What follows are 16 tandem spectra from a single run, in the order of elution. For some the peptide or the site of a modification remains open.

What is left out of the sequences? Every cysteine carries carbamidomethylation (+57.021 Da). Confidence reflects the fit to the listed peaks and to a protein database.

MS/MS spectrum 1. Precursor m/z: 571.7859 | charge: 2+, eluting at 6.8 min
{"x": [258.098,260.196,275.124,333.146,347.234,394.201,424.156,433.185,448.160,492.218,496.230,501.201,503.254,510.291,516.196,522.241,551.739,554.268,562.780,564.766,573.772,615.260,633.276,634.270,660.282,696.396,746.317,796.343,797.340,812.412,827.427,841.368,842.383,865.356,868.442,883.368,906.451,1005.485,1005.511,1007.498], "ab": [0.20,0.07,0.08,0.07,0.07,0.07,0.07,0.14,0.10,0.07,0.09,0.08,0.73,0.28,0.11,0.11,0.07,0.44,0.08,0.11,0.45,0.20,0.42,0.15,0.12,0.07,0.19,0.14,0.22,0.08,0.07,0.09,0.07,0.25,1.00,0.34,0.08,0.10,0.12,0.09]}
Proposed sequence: HHGDSVYSIK
Estimated confidence: 99%
Matched intensity: 56%
Explained peaks: 260.20 is y2+, 275.12 is b2+, 347.23 is y3+, 433.19 is b8-H2O++, 503.25 is y9++, 510.29 is y4+, 516.20 is b5-H2O+, 562.78 is precursor-H2O++, 615.26 is b6-H2O+, 633.28 is b6+, 696.40 is y6+, 796.34 is b7+, 865.36 is b8-H2O+, 868.44 is y8+, 883.37 is b8+, 1005.51 is y9+

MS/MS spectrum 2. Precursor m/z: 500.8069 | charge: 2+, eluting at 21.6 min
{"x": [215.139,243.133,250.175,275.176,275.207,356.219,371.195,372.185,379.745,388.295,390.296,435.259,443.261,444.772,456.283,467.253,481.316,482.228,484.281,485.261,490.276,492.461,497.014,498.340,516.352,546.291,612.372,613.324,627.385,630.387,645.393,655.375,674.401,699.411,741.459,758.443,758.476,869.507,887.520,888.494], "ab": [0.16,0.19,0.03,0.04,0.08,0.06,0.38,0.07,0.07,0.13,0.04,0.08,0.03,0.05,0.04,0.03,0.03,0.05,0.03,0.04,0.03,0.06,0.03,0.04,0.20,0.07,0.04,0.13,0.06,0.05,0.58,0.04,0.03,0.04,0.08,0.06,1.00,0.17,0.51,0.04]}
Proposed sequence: LELEQIKK
Estimated confidence: 99%
Matched intensity: 81%
Explained peaks: 215.14 is a2+, 243.13 is b2+, 275.21 is y2+, 356.22 is b3+, 371.20 is int LEQ, 379.75 is y6++, 388.30 is y3+, 435.26 is y7-H2O++, 467.25 is b4-H2O+, 485.26 is b4+, 498.34 is y4-H2O+, 516.35 is y4+, 613.32 is b5+, 627.39 is y5-H2O+, 645.39 is y5+, 741.46 is y6-NH3+, 758.48 is y6+, 869.51 is y7-H2O+, 887.52 is y7+

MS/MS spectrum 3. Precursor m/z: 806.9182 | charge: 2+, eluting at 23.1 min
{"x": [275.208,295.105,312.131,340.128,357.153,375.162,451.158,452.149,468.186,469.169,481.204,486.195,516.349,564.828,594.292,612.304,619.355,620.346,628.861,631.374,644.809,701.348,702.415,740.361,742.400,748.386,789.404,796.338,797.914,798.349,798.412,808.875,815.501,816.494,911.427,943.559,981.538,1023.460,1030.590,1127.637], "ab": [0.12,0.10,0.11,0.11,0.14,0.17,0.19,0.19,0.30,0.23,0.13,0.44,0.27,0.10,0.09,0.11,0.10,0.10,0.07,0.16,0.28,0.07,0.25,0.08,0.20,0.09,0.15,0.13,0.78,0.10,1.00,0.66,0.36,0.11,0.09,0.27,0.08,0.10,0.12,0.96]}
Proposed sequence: EGGNQPSGALADQIKK
Estimated confidence: 99%
Matched intensity: 66%
Explained peaks: 275.21 is y2+, 340.13 is b4-H2O+, 357.15 is int GGNQ, 468.19 is b5-H2O+, 469.17 is b5-NH3+, 486.20 is b5+, 516.35 is y4+, 619.36 is y12-H2O++, 631.37 is y5+, 702.42 is y6+, 742.40 is y15++, 797.91 is precursor-H2O++, 798.35 is b9+, 798.41 is precursor-NH3++, 815.50 is y7+, 911.43 is b10+, 943.56 is y9+, 1030.59 is y10+, 1127.64 is y11+

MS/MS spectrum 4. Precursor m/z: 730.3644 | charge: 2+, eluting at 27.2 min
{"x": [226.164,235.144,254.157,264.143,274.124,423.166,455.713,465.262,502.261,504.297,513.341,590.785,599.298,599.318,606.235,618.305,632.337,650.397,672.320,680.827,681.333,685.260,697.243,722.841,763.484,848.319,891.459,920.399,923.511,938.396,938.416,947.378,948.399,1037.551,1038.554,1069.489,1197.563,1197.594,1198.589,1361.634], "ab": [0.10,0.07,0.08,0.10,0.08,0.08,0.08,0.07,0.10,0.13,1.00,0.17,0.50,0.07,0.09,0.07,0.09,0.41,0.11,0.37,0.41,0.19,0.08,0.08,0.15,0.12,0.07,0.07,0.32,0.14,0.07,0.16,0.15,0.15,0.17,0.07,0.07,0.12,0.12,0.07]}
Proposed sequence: VYCNCLHPGVIK
Estimated confidence: 99%
Matched intensity: 67%
Explained peaks: 235.14 is a2+, 423.17 is b3+, 513.34 is y5+, 590.79 is y10-NH3++, 599.30 is y10++, 650.40 is y6+, 672.32 is y11-NH3++, 680.83 is y11++, 681.33 is y11++ 13C, 697.24 is b5+, 763.48 is y7+, 923.51 is y8+, 947.38 is b7+, 1037.55 is y9+, 1038.55 is y9+ 13C, 1197.59 is y10+, 1198.59 is y10+ 13C

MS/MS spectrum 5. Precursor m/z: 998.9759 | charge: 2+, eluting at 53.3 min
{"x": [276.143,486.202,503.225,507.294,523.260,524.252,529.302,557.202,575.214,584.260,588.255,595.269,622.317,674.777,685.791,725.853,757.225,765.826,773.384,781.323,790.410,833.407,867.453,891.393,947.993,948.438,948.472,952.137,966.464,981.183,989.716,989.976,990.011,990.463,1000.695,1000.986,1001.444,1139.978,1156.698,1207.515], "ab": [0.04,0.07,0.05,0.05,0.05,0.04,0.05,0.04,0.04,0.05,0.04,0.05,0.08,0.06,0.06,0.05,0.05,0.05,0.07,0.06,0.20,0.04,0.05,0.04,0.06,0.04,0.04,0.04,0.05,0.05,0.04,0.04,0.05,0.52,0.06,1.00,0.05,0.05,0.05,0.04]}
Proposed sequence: QFSSAYDTGLHPADFVNK
Estimated confidence: 60%
Explained peaks: 503.23 is b5-H2O+, 507.29 is y4+, 595.27 is b11-H2O++, 622.32 is y5+, 773.38 is y7-NH3+, 781.32 is b7-H2O+, 790.41 is y7+, 989.98 is precursor-H2O++, 990.46 is precursor-NH3++, 1207.52 is b11+

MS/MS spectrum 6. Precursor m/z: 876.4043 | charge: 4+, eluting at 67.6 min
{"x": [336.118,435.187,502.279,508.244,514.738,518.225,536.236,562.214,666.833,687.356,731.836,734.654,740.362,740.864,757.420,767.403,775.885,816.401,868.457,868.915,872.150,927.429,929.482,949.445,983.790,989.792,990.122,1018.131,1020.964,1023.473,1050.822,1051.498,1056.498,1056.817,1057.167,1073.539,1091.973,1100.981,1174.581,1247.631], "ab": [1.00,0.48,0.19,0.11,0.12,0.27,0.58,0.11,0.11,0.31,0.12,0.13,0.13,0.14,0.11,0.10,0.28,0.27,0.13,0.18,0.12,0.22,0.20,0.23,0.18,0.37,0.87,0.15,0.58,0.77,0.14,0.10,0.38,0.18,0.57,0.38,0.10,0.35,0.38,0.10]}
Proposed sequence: EGYVTPVKDQGQCGSCWAFSATGSLEGQHFAK
Estimated confidence: 90%
Matched intensity: 38%
Explained peaks: 502.28 is y4+, 666.83 is y13++, 687.36 is y6+, 731.84 is b13++, 740.36 is y14++, 740.86 is y14++ 13C, 775.89 is y15++, 816.40 is y7+, 868.92 is y16++, 872.15 is precursor-NH3++++, 929.48 is y8+, 1020.96 is y19++, 1056.50 is y10-NH3+, 1073.54 is y10+, 1091.97 is y20-H2O++, 1100.98 is y20++, 1174.58 is b11+

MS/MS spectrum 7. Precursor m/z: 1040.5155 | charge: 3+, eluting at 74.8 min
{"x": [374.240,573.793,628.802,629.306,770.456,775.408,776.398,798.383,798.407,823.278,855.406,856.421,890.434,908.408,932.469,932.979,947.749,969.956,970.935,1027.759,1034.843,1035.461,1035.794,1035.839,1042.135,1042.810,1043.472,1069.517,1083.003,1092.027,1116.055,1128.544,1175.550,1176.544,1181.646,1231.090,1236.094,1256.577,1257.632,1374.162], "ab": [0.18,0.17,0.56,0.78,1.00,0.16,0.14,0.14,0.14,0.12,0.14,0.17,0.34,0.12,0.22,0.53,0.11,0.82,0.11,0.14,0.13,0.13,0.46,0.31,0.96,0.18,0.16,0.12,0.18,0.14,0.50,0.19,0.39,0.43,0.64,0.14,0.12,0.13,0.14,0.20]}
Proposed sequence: RGYALVDDTHQPQIDNDPKWPWIINK
Estimated confidence: 90%
Matched intensity: 40%
Explained peaks: 374.24 is y3+, 628.80 is b11++, 629.31 is b11++ 13C, 770.46 is y6+, 775.41 is b7+, 855.41 is b15++, 890.43 is b8+, 969.96 is b17++, 1034.84 is precursor-NH3+++, 1128.54 is b10+, 1175.55 is b20++

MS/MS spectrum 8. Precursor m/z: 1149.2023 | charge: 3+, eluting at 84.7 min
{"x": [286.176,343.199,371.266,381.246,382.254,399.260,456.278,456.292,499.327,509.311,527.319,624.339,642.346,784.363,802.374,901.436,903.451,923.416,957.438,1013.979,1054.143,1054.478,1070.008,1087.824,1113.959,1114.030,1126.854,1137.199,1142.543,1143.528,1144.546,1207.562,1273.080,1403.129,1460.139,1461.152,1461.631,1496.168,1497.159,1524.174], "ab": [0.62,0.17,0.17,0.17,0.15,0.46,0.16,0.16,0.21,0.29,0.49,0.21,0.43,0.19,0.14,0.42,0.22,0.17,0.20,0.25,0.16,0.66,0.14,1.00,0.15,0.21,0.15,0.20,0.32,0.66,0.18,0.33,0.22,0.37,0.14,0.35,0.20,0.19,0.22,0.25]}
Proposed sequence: ALTLGADCVMMGSLLAGTHEAPGEYYYQDGVR
Estimated confidence: 55%
Alternatives: ALTLGADCVMM(+15.99)GSLLAGTQEAPGEYFYHDGVR, probability 35%
Explained peaks (first sequence): 286.18 is b3+, 343.20 is int TLGA, 371.27 is a4+, 381.25 is b4-H2O+, 399.26 is b4+, 456.28 is b5+, 499.33 is a6+, 509.31 is b6-H2O+, 527.32 is b6+, 624.34 is b7-H2O+, 642.35 is b7+, 784.36 is b8-H2O+, 802.37 is b8+, 901.44 is b9+, 1054.14 is y29+++, 1070.01 is y19++, 1087.82 is y30+++, 1143.53 is precursor-NH3+++, 1207.56 is y22++, 1273.08 is y23++, 1460.14 is y26++, 1524.17 is y28++

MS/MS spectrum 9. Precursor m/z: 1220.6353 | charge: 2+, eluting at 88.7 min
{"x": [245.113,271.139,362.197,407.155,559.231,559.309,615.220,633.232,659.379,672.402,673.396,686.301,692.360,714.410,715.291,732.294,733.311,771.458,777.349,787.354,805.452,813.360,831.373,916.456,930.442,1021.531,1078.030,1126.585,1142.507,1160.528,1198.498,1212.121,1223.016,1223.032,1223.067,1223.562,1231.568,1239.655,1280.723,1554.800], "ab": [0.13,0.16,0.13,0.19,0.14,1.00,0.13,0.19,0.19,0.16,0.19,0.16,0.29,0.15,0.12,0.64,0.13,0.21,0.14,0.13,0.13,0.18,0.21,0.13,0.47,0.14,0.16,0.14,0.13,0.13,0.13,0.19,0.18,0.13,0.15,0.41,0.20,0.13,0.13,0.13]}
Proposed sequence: EQSCQVVVTEAPIDIVIPLSDK
Estimated confidence: 90%
Matched intensity: 52%
Explained peaks: 245.11 is y2-NH3+, 559.31 is y5+, 615.22 is b5-H2O+, 633.23 is b5+, 672.40 is y6+, 732.29 is b6+, 771.46 is y7+, 805.45 is y15++, 813.36 is b7-H2O+, 831.37 is b7+, 930.44 is b8+, 1142.51 is b10-H2O+, 1160.53 is b10+, 1212.12 is precursor-NH3++, 1231.57 is b11+, 1280.72 is y12+

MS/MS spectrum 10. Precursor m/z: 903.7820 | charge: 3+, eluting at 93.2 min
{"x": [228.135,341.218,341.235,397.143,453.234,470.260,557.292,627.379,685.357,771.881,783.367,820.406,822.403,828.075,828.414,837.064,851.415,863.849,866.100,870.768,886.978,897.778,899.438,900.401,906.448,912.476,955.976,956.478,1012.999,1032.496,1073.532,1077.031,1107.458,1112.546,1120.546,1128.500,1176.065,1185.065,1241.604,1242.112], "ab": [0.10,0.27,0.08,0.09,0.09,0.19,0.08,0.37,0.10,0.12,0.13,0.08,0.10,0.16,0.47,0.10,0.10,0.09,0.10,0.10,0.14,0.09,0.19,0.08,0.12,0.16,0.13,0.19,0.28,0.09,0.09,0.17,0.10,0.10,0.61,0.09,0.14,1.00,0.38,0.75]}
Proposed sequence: NLIESQNICDFFHYSITPIEIR
Estimated confidence: 90%
Matched intensity: 70%
Explained peaks: 228.14 is b2+, 341.22 is b3+, 453.23 is b4-NH3+, 470.26 is b4+, 557.29 is b5+, 627.38 is y5+, 685.36 is b6+, 828.08 is y20+++, 897.78 is precursor-H2O+++, 899.44 is y14++, 912.48 is b8+, 955.98 is y15++, 956.48 is y15++ 13C, 1013.00 is y16++, 1077.03 is y17++, 1120.55 is y18++, 1176.07 is y19-H2O++, 1185.07 is y19++, 1241.60 is y20++, 1242.11 is y20++ 13C

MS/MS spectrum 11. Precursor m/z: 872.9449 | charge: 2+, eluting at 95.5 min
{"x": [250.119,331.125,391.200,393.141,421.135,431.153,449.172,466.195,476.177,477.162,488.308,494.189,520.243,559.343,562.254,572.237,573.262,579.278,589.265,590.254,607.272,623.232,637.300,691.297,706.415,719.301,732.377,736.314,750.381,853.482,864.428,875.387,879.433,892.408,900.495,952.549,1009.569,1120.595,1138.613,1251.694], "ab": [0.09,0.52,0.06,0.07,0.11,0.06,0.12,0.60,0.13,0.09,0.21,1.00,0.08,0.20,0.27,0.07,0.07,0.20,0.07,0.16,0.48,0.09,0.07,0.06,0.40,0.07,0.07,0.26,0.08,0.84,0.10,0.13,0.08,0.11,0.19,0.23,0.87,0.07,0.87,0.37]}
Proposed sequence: TDNYIEGVFFADLLK
Estimated confidence: 99%
Matched intensity: 81%
Explained peaks: 331.13 is b3+, 391.20 is int NYI, 393.14 is int DNY, 466.20 is a4+, 476.18 is b4-H2O+, 477.16 is b4-NH3+, 488.31 is y4+, 494.19 is b4+, 520.24 is int NYIE, 559.34 is y5+, 579.28 is a5+, 589.27 is b5-H2O+, 607.27 is b5+, 706.42 is y6+, 736.31 is b6+, 853.48 is y7+, 864.43 is precursor-NH3++, 892.41 is b8+, 952.55 is y8+, 1009.57 is y9+, 1120.60 is y10-H2O+, 1138.61 is y10+, 1251.69 is y11+

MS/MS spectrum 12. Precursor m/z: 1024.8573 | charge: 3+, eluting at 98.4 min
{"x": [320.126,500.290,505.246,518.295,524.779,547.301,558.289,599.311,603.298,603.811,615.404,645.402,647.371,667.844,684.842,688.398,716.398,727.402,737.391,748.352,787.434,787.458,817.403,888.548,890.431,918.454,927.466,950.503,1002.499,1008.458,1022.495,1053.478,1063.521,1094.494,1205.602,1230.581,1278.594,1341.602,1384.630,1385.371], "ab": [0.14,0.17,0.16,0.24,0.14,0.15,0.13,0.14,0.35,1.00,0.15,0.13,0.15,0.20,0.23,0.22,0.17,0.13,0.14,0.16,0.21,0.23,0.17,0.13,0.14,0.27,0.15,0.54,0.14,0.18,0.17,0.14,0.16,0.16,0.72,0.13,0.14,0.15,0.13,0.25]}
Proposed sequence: FDGILGLAYPSISVDGVYPVFNNMIDQK
Estimated confidence: 90%
Matched intensity: 31%
Explained peaks: 320.13 is b3+, 505.25 is y8++, 603.30 is y10++, 684.84 is y11++, 716.40 is b7+, 748.35 is y6+, 787.43 is b8+, 950.50 is b9+, 1205.60 is y10+

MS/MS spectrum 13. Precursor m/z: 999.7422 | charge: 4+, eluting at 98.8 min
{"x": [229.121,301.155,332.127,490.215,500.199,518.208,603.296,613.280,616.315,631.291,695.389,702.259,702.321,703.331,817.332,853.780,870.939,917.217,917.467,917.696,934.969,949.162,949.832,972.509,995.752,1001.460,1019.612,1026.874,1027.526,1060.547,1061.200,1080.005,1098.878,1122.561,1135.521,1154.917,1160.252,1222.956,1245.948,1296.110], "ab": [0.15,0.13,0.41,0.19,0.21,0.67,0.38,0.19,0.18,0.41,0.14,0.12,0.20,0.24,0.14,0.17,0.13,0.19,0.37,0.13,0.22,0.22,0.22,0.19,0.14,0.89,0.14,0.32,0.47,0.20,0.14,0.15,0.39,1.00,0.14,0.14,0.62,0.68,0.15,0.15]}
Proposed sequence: EMAWIADTYASTVGWEEIHANGCVTGKPILVGGIHGR
Estimated confidence: 90%
Matched intensity: 50%
Explained peaks: 332.13 is b3+, 490.22 is a4+, 500.20 is b4-H2O+, 518.21 is b4+, 603.30 is a5+, 613.28 is b5-H2O+, 631.29 is b5+, 695.39 is y7+, 702.32 is b6+, 972.51 is y28+++, 1026.87 is y29+++, 1060.55 is y30+++, 1098.88 is y31+++, 1122.56 is y32+++, 1160.25 is y33+++, 1245.95 is y35+++

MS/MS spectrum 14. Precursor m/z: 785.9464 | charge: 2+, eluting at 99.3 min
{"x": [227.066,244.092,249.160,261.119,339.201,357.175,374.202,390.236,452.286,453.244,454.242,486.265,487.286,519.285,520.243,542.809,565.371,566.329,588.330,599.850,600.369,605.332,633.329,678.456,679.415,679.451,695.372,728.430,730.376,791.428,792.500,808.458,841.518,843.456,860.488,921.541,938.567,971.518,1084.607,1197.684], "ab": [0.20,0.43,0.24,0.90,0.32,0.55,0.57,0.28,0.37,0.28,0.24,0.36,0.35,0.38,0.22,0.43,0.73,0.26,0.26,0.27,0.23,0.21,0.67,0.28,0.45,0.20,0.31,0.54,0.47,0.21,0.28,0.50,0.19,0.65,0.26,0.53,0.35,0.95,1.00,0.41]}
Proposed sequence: YLLENPLQLLINQ
Estimated confidence: 99%
Matched intensity: 73%
Explained peaks: 244.09 is y2-NH3+, 249.16 is a2+, 261.12 is y2+, 339.20 is int PLQ, 357.18 is y3-NH3+, 374.20 is y3+, 390.24 is b3+, 452.29 is int PLQL, 453.24 is int NPLQ, 487.29 is y4+, 519.29 is b4+, 565.37 is int PLQLL, 600.37 is y5+, 605.33 is a5+, 633.33 is b5+, 678.46 is int PLQLLI, 728.43 is y6+, 730.38 is b6+, 841.52 is y7+, 843.46 is b7+, 921.54 is y8-NH3+, 938.57 is y8+, 971.52 is b8+, 1084.61 is b9+, 1197.68 is b10+

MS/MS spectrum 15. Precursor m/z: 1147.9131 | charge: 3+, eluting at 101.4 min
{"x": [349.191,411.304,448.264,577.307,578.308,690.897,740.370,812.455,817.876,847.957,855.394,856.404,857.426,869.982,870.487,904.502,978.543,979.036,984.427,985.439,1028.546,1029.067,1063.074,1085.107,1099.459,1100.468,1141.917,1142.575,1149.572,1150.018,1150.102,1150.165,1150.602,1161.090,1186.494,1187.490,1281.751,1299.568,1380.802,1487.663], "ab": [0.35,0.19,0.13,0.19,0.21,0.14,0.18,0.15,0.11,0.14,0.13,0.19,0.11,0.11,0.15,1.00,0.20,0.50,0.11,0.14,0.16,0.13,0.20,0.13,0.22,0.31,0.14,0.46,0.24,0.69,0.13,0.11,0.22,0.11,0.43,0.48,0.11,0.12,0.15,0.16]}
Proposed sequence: ILALIYLAHASDVLENAFTSLSDEDYEVAMK
Estimated confidence: 90%
Matched intensity: 52%
Explained peaks: 349.19 is y3+, 411.30 is b4+, 448.26 is y4+, 577.31 is y5+, 690.90 is b13++, 740.37 is y6+, 817.88 is y14++, 855.39 is y7+, 904.50 is b17++, 984.43 is y8+, 985.44 is y8+ 13C, 1028.55 is b19++, 1063.07 is b20-H2O++, 1099.46 is y9+, 1141.92 is precursor-H2O+++, 1186.49 is y10+, 1187.49 is y10+ 13C, 1299.57 is y11+, 1380.80 is b13+, 1487.66 is y13+

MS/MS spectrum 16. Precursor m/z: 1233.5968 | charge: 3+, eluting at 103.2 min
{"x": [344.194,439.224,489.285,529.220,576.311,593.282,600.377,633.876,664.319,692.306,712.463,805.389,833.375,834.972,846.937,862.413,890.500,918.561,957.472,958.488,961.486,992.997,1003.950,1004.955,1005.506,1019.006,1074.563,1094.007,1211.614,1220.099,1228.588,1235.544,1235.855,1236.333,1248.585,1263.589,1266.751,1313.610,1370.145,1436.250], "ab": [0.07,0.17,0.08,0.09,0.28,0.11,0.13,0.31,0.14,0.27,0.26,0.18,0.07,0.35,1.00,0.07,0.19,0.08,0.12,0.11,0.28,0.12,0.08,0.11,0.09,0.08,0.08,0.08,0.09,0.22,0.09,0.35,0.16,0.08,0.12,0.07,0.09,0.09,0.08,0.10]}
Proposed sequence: GVDYWALGVLMYEMSAGYPPFFADQPIQIYEK
Estimated confidence: 90%
Matched intensity: 34%
Explained peaks: 439.22 is y3+, 692.31 is b6+, 805.39 is b7+, 846.94 is y14++, 862.41 is b8+, 890.50 is y7+, 961.49 is b9+, 1074.56 is b10+

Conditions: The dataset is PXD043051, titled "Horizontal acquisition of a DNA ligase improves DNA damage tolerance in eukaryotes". Material from Adineta vaga was analysed. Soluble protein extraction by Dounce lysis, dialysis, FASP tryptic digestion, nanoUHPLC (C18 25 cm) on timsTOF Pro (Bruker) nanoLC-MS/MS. Sample details: material: whole animal soluble protein extract. Peptides were generated by digestion with trypsin. Measured on timsTOF Pro.